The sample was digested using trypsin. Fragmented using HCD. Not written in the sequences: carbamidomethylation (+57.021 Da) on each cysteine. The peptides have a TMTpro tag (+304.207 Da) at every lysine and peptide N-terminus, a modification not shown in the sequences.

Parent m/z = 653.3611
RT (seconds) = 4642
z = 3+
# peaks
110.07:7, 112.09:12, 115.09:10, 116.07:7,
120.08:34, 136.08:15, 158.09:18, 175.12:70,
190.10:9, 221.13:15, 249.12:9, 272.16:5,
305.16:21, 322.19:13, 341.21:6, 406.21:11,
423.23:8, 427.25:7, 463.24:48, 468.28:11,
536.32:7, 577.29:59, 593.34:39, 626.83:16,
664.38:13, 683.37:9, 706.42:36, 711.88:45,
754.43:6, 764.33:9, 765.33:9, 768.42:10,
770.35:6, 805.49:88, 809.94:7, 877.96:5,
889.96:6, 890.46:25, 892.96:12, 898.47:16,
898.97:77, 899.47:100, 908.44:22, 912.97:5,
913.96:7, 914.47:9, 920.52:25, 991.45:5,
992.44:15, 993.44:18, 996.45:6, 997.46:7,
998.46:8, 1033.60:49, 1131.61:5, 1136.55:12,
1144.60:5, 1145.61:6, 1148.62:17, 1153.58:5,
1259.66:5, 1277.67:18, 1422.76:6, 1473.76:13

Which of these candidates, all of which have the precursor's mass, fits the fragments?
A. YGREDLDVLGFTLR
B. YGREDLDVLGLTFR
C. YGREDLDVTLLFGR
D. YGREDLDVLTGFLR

B fits best. In terms of matched b and y ions, the counts are 18 for A, 21 for B, 13 for C and 15 for D.

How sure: firm
Peak labels: 112.09: imm. R-NH3 | 120.08: imm. F | 136.08: imm. Y | 158.09: y1-NH3 | 175.12: y1 | 221.13: int(TF-CO) | 249.12: int(TF) | 272.16: int(GLT) | 305.16: y2-NH3 | 322.19: y2 | 341.21: b3++ | 406.21: y3-NH3 | 423.23: y3 | 463.24: b5++ | 468.28: b1 | 536.32: y4 | 577.29: b7++ | 593.34: y5 | 626.83: b8++ | 664.38: b3-NH3 | 683.37: b9++ | 706.42: y6 | 711.88: b10++ | 768.42: b11++ | 805.49: y7 | 809.94: b12-H2O++ | 908.44: b5-NH3 | 920.52: y8 | 1033.60: y9 | 1136.55: b7-NH3 | 1148.62: y10 | 1153.58: b7 | 1259.66: y11-H2O | 1277.67: y11 | 1422.76: b10 | 1473.76: y13-NH3